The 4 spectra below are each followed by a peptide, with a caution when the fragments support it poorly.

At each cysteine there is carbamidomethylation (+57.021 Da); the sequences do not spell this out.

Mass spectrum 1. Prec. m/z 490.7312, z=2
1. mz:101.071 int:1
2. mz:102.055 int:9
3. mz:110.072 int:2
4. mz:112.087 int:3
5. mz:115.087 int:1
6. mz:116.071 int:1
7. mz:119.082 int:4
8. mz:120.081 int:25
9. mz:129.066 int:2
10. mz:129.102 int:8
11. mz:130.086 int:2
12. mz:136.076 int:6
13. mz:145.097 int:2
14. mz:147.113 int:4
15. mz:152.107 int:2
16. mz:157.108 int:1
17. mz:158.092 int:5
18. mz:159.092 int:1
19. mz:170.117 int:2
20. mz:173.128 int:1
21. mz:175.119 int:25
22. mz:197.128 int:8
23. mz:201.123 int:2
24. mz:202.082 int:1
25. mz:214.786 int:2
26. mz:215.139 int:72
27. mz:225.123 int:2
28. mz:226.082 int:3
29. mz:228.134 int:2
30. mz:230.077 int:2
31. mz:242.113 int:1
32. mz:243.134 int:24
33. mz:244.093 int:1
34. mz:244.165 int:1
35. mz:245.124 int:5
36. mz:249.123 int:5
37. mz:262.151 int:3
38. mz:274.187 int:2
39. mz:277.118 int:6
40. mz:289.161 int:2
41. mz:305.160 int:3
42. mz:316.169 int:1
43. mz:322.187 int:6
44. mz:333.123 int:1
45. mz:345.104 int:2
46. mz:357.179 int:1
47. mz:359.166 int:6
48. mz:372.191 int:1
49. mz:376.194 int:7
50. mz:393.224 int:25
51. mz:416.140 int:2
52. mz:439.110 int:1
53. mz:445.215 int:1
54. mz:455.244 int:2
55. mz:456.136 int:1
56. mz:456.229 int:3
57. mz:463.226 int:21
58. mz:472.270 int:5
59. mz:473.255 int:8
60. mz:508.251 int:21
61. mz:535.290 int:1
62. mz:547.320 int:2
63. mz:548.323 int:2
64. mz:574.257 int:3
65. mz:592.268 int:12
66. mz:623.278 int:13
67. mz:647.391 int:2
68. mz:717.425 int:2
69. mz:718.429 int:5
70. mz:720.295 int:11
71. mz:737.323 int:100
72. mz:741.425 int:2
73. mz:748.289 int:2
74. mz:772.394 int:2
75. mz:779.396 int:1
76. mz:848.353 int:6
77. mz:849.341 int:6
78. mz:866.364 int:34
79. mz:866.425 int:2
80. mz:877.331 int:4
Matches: {"LENDDAFR isolated at M+1": 0.99}
Matched intensity: 70% | Bonds covered: 7 of 7 | Measured neutral mass: 979.448 Da (M+1 peak) | Residues the ladder does not order: none
Marked peaks: y1 at 175.119, y2 at 322.187, y3 at 393.224, y4 at 508.251, y5 at 623.278, y6 at 737.323, y7 at 866.364, b2 at 243.134, b3 at 357.179, y1-H2O at 157.108, y1-NH3 at 158.092, y2-NH3 at 305.160, y3-NH3 at 376.194, y6-NH3 at 720.295, y7-H2O at 848.353, y7-NH3 at 849.341, b2-H2O at 225.123, a2 at 215.139, int(ND-CO) at 202.082, int(EN-H2O) at 226.082, int(ND) at 230.077, int(EN) at 244.093, int(NDD) at 345.104, int(NDDA) at 416.140, imm. E at 102.055, imm. R-NH3 at 112.087, imm. F at 120.081

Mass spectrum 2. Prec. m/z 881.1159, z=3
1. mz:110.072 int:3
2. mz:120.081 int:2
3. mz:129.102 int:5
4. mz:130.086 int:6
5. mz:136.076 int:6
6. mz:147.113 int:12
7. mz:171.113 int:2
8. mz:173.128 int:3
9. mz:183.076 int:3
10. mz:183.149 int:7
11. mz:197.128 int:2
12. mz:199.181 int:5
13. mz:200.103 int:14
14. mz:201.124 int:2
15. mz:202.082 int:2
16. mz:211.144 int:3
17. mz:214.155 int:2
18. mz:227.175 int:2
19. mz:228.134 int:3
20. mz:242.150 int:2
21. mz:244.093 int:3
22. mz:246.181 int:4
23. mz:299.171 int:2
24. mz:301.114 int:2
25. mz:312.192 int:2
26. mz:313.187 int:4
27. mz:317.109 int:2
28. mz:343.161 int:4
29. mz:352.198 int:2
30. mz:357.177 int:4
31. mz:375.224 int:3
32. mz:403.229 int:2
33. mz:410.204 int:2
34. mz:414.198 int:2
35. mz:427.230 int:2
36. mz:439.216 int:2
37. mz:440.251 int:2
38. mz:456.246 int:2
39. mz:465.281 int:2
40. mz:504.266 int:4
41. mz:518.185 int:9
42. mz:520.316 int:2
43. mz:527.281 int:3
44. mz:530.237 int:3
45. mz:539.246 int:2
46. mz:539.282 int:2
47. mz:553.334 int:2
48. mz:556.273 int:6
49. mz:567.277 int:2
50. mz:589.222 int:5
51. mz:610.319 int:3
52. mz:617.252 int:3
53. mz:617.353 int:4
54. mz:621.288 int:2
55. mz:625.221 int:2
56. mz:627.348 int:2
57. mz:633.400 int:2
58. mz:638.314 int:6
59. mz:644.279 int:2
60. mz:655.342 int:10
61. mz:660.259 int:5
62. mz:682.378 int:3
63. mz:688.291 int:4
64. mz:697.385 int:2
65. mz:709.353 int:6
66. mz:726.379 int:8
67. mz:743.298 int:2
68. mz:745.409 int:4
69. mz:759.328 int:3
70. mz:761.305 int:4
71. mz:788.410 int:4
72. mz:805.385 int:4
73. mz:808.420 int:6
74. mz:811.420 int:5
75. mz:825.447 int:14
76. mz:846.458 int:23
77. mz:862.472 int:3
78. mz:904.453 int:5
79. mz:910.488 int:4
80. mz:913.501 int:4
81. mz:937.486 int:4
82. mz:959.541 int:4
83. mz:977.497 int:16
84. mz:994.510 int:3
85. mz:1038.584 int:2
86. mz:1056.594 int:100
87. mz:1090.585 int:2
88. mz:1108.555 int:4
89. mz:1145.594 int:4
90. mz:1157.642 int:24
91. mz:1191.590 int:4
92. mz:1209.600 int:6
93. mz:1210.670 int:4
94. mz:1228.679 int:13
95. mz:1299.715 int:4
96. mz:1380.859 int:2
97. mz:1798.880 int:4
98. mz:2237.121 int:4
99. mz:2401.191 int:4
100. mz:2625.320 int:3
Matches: {"AQLNEVAVGGSSNDAATPITQLEEVK": 0.75}
Measured neutral mass: 2640.326 Da
Marked peaks: y1 at 147.113, y2 at 246.181, y3 at 375.224, y4 at 504.266, y5 at 617.353, y6 at 745.409, y7 at 846.458, y8 at 959.541, y9 at 1056.594, y10 at 1157.642, y11 at 1228.679, y12 at 1299.715, y15(2+) at 808.420, b2 at 200.103, b3 at 313.187, b4 at 427.230, b5 at 556.273, b6 at 655.342, b7 at 726.379, b8 at 825.447, y1-H2O at 129.102, y1-NH3 at 130.086, y9-H2O at 1038.584, y11-H2O at 1210.670, y18-H2O at 1798.880, b2-NH3 at 183.076, b4-NH3 at 410.204, b5-NH3 at 539.246, b6-NH3 at 638.314, b7-NH3 at 709.353, a6 at 627.348, int(VA) at 171.113, int(PI-CO) at 183.149, int(SN) at 202.082, int(PI) at 211.144, int(QL-CO) at 214.155, int(LN) at 228.134, int(QL) at 242.150, int(NE) at 244.093, int(NDA) at 301.114, int(TPI) at 312.192, int(SND) at 317.109, int(NEV) at 343.161, int(LNE) at 357.177, int(NEVA) at 414.198, int(PITQ) at 440.251, int(LNEV) at 456.246, int(PITQL) at 553.334, int(PITQLE) at 682.378

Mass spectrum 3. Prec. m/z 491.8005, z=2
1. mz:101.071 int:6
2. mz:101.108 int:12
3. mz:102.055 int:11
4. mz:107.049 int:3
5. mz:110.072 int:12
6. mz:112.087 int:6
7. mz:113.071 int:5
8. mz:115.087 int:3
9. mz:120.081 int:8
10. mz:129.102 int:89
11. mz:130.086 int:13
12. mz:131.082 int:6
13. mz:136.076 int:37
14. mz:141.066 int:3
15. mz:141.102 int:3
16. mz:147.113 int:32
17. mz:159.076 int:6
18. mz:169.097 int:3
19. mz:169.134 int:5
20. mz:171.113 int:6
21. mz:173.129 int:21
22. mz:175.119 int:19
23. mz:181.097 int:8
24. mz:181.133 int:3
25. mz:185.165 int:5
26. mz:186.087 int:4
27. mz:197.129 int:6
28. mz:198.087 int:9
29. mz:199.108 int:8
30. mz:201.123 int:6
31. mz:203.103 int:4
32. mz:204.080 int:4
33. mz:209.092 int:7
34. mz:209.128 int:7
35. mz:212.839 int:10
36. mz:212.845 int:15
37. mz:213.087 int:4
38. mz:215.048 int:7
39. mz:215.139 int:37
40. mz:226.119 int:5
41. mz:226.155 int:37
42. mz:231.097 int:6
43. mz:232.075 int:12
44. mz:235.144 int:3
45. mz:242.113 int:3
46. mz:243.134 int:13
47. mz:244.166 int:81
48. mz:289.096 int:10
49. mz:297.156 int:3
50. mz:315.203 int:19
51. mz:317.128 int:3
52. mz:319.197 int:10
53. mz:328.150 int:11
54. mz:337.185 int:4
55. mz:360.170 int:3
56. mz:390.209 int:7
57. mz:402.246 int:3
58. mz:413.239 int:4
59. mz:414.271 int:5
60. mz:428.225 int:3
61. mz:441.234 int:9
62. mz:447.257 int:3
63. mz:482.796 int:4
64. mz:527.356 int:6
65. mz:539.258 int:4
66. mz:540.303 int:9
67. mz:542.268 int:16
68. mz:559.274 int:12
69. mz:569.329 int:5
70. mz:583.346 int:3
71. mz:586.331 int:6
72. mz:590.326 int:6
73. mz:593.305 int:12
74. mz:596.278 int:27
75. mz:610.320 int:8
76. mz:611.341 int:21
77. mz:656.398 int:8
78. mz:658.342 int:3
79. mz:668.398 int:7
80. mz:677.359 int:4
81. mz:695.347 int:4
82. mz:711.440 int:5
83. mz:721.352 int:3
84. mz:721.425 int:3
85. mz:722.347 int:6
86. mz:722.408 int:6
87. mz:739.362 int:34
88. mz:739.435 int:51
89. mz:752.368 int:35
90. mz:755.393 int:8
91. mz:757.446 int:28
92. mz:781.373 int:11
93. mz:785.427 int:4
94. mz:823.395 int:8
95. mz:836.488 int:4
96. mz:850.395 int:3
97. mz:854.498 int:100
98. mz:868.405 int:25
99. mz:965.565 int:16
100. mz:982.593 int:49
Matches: {"KPTEIVAPK": 0.75}
Measured neutral mass: 981.586 Da
Marked peaks: y1 at 147.113, y2 at 244.166, y3 at 315.203, y4 at 414.271, y5 at 527.356, y6 at 656.398, y7 at 757.446, y8 at 854.498, b2 at 226.155, b5 at 569.329, b6 at 668.398, b7 at 739.435, b8 at 836.488, y1-H2O at 129.102, y1-NH3 at 130.086, b2-NH3 at 209.128, b7-H2O at 721.425, b7-NH3 at 722.408, a1 at 101.108, a7 at 711.440, prec-H2O(2+) at 482.796, prec at 982.593, int(PTE) at 328.150, int(EIVA) at 413.239, int(PTEI) at 441.234, int(PTEIV) at 540.303, int(PTEIVA) at 611.341, imm. E at 102.055

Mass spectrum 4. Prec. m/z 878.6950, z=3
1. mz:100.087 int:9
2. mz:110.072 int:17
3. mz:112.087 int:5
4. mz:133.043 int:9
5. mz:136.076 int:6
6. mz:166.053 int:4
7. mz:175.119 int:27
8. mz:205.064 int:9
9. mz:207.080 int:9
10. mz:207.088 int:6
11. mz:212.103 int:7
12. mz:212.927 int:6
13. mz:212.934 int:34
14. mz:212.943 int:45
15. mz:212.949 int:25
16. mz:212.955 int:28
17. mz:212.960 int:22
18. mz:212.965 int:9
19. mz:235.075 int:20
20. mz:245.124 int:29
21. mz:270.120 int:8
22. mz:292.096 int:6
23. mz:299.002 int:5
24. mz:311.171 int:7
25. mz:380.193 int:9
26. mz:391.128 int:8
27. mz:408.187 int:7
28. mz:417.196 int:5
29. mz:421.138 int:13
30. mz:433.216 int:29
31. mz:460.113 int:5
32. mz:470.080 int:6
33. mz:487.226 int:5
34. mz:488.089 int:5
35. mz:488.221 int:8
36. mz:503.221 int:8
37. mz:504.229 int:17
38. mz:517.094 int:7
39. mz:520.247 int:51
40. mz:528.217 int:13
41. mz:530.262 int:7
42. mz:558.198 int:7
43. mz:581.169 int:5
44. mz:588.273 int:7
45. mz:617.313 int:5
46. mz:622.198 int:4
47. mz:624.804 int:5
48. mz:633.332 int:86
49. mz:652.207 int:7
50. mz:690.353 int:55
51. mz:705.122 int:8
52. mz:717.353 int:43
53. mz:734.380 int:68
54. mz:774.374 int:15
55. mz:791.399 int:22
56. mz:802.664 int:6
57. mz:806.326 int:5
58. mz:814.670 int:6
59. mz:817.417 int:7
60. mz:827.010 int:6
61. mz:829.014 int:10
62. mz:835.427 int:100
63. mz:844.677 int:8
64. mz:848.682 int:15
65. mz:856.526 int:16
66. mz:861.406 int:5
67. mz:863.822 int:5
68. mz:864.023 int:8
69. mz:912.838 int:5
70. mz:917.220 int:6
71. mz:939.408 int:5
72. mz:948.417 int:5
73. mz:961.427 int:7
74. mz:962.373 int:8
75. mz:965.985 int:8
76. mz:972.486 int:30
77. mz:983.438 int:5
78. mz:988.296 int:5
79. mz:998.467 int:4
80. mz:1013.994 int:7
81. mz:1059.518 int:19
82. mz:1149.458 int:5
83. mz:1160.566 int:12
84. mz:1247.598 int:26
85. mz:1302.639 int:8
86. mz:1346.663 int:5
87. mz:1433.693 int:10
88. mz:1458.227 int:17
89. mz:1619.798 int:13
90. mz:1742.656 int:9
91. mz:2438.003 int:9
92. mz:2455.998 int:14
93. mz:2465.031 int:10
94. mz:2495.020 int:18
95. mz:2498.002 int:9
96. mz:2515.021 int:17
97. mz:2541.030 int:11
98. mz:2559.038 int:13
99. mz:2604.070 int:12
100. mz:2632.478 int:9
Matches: unidentified
Measured neutral mass: 2633.063 Da

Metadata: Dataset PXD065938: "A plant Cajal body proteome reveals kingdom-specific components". Sample species: Nicotiana benthamiana. Digested with trypsin. Fragment m/z values are singly charged equivalents where a charge could be assigned, and as recorded otherwise.